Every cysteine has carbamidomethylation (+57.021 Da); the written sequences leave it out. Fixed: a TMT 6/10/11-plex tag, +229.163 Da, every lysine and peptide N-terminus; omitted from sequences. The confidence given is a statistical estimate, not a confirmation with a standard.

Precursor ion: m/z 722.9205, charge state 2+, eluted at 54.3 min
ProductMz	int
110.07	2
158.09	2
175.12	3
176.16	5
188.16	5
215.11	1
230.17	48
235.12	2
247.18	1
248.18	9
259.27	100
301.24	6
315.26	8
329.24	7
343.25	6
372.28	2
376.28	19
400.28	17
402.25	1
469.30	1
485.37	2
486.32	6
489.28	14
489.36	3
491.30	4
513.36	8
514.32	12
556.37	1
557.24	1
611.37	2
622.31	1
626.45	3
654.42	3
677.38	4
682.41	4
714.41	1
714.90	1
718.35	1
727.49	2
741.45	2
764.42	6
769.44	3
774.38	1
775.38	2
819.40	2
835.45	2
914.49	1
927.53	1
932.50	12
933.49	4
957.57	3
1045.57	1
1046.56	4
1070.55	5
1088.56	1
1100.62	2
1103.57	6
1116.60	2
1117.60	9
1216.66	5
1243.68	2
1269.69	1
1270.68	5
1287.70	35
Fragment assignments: y1-NH3 158.09, y1 175.12, y2-NH3 215.11, tag ion 230.17, a1 301.24, b1 329.24, a2 372.28, b2 400.28, y4 402.25, a3 485.37, y5 489.28, b3 513.36, b4 626.45, precursor-NH3 2+ 714.41, y8 718.35, b5 727.49, y9 819.40, y11 1045.57, b10 1100.62, y12 1116.60
Top hit: VALITGGDSGIGR
P(correct): 50%
Could also be: VAIITGGDSGIGR (50%)
The I/L forms fit the peaks equally well.
Probable co-eluting peptide: IGNPASWDK (2+), giving y1 376.28, y2 491.30, b3 514.32, b4 611.37, y3 677.38, b5 682.41, y4 764.42, b6 769.44, y5 835.45, y6 932.50, b8 1070.55, y8 1103.57

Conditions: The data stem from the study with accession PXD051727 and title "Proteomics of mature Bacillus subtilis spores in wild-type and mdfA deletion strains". Sample origin: Bacillus subtilis PY79. Spores lysed in 8 M urea, reduced with TCEP, alkylated with chloroacetamide, digested with LysC and trypsin, C18 desalted, TMT10plex labelled, high-pH reversed-phase fractionated into 8 fractions; nano-UPLC C18 with Orbitrap Fusion Lumos HCD data-dependent acquisition. Sample conditions: strain: PY79; material: mature spores; extract: high pH reversed-phase peptide fraction; fraction: 5. The protease here was trypsin.